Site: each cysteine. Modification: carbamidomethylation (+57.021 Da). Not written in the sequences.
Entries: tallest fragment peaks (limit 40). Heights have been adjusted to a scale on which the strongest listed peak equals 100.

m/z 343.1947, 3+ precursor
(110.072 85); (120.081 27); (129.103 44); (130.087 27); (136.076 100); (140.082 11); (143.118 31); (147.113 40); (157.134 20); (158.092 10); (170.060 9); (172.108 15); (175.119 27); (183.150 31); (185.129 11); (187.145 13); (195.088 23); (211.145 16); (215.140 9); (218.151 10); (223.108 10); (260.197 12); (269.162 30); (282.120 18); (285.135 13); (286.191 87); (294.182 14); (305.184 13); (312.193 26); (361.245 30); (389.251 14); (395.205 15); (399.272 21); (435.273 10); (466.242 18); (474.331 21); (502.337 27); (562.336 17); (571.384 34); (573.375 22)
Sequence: HGSLAYLPR[+14.0157] (possible, 45%)
Measured neutral mass: 1026.562 Da
Peak identities: y(2) +PR[+14.0157] (286.19); y(3) +L (399.27); y(4) +Y (562.34); b(2) +HG (195.09); b(3) +S (282.12); b(4) +L (395.21); b(5) +A (466.24); y(1)-NH3 (172.11); y(2)-NH3 (269.16); int LA-CO (157.13); int LP-CO (183.15); int LA (185.13); int LP (211.15); immonium H (110.07); immonium Y (136.08)

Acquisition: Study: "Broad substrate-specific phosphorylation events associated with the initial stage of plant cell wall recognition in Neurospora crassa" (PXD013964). The analysed material came from Neurospora crassa. Sample details: strain: FGSC 2489; genotype: wild type; medium: Vogel's salts, pre-grown on 2% sucrose; treatment: cellobiose; dose: 0.5%; time: 2 minute. The peptides result from digestion with trypsin. Acquisition instrument: Q Exactive.